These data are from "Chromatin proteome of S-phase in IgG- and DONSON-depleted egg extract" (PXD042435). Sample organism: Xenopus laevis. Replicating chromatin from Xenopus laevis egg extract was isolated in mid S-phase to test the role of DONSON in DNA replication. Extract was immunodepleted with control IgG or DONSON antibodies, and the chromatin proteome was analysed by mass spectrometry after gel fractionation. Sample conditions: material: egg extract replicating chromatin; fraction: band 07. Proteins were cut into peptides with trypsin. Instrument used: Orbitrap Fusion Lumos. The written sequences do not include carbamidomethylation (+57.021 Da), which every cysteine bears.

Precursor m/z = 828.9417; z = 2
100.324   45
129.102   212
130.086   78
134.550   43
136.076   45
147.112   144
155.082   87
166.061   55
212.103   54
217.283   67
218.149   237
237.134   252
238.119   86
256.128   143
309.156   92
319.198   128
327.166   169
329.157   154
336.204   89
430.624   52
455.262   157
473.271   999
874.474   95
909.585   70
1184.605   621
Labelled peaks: [(147.11, "y1"), (218.15, "y2"), (319.20, "y3"), (473.27, "y5"), (329.16, "b3"), (1184.61, "b11"), (129.10, "y1-H2O"), (130.09, "y1-NH3"), (455.26, "y5-H2O"), (155.08, "PG internal"), (238.12, "PGT-H2O internal"), (256.13, "PGT internal"), (327.17, "PGTA internal")]
Best match: RGDVNLLMLGDPGTAK - fairly confident, 90%
Modifications: none
Chemical formula: C70H121N21O23S
Calculated monoisotopic mass: 1655.8665 Da
Precursor mass error: +1.4 ppm
Backbone bonds with an ion: 5 of 15
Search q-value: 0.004
Precursor neutral mass: 1655.869 Da
Order not fixed by the main ion series: R1-D3, V4-D11, P12-G13